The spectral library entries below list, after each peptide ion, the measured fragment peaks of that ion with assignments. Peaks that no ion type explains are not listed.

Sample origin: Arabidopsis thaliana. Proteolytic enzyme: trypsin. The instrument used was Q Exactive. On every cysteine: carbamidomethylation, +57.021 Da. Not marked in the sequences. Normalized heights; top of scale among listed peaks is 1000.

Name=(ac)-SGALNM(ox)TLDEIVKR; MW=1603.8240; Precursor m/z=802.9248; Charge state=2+
mz	relative abundance	annotation
371.189	255	b4
485.242	106	b5
585.831	96	y10-CH4SO++
617.827	328	y10++
632.270	126	b6
644.417	269	y5
674.366	122	y11++
738.392	151	y13++
759.442	452	y6
770.927	446	precursor-CH4SO++
794.408	132	precursor-NH3++
872.529	320	y7
973.577	863	y8
1056.607	611	y9-CH4SO
1120.606	297	y9
1170.655	999	y10-CH4SO
1234.655	1000	y10
Probability correct: 0.99